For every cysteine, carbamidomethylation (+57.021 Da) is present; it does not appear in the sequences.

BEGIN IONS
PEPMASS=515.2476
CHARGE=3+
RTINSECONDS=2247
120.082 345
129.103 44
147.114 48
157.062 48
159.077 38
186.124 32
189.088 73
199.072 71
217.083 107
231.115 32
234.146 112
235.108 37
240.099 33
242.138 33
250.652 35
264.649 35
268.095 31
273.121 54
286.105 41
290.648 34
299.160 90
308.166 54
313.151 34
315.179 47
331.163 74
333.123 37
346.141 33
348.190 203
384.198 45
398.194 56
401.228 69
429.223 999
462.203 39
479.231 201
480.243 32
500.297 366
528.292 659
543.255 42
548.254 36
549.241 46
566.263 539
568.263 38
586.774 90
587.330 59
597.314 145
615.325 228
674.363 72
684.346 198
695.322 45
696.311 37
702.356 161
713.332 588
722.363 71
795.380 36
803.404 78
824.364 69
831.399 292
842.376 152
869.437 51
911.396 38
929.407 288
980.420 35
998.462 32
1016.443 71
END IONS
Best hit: RTGNVSSEFSMNSK, probability 0.99
Formula: C62H102N20O24S | Intensity explained: 89% | Protein match: Myosin light chain kinase 2, skeletal/cardiac muscle (MYLK2, Q9H1R3) | Residues: 275-288 | Species: Homo sapiens | Residues whose order the peaks leave open: R1-G3
Annotation: [(429.223, "b4"), (528.292, "b5"), (713.332, "y6"), (566.263, "y5"), (500.297, "a5"), (120.082, "imm(F)"), (831.399, "b8"), (929.407, "y8"), (615.325, "b6"), (348.190, "y3"), (479.231, "y4"), (684.346, "b7-H2O"), (702.356, "b7"), (842.376, "y7"), (597.314, "b6-H2O"), (234.146, "y2"), (217.083, "int SE"), (299.160, "b6-H2O++"), (803.404, "a8"), (331.163, "y3-NH3"), (189.088, "int SE-CO"), (674.363, "a7"), (1016.443, "y9"), (199.072, "int SE-H2O"), (824.364, "y7-H2O"), (401.228, "a4"), (587.330, "a6"), (308.166, "b6++"), (273.121, "int TGN"), (147.114, "y1"), (315.179, "b3"), (549.241, "y5-NH3"), (695.322, "y6-H2O"), (129.103, "y1-H2O"), (462.203, "y4-NH3"), (911.396, "y8-H2O"), (159.077, "int TG"), (235.108, "int FS"), (333.123, "int SMN"), (696.311, "y6-NH3"), (548.254, "y5-H2O"), (264.649, "b5++"), (231.115, "y4-H2O++")]

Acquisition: The sample comes from Homo sapiens. Fragmentation = HCD.